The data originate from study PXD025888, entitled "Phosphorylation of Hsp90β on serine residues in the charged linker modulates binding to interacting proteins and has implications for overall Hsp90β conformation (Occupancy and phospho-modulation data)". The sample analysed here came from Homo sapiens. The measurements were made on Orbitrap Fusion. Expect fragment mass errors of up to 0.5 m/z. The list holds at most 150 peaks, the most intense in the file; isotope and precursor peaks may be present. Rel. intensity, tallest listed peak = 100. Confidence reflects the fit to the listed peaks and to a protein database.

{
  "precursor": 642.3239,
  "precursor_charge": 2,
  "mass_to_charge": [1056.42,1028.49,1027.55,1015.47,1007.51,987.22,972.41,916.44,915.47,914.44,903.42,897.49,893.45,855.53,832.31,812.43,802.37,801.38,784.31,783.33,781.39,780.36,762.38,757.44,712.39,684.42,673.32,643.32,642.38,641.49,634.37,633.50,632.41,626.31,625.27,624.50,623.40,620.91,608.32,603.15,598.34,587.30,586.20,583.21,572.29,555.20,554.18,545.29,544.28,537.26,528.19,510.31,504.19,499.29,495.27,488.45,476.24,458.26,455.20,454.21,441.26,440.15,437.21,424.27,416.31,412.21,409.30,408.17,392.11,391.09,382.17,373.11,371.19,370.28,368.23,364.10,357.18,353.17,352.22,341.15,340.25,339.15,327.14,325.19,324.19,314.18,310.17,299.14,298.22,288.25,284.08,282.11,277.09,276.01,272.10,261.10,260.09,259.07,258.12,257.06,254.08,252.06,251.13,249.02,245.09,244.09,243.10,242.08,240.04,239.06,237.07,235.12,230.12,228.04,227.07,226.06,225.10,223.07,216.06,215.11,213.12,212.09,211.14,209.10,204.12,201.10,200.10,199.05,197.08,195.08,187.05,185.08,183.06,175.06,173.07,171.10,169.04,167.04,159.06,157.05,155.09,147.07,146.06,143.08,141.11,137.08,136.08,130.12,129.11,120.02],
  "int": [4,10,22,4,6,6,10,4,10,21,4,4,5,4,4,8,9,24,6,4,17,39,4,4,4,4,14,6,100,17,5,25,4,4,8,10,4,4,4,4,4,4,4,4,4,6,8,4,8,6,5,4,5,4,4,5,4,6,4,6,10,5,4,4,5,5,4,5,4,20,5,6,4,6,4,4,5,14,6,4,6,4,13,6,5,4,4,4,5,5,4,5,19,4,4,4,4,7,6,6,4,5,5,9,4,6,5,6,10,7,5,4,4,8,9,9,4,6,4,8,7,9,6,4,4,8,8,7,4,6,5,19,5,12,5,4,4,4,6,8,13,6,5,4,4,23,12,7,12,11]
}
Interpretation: M[+15.9949]ENLPEINTAK[+8.0142]
Reliability: confident, 99%
Next best: nothing close
Chemical formula: C47[13C]6H90N12[15N]2O20S
Mass error: +1.1 ppm
Matched intensity: 22%
Bonds covered: 7 of 10
Protein match: Disks large-associated protein 5 (DLGAP5, Q15398)
Residues: 290-300
Organism: Homo sapiens
Measured neutral mass: 1282.633 Da
Residues whose order the peaks leave open: M1-E2, P5-I7
Annotated peaks:
- a1, 120.02
- y1-H2O, 137.08
- y1, 155.09
- y2-NH3, 209.10
- y2, 226.06
- a2, 249.02
- b2-H2O, 259.07
- b2, 277.09
- y3-NH3, 310.17
- y3, 327.14
- b3-H2O, 373.11
- b3, 391.09
- b3 M+1, 392.11
- y4, 441.26
- b4, 504.19
- b5-H2O, 583.21
- parent-H2O^2, 633.50
- y7, 780.36
- y7 M+1, 781.39
- y8, 893.45
- y9, 1007.51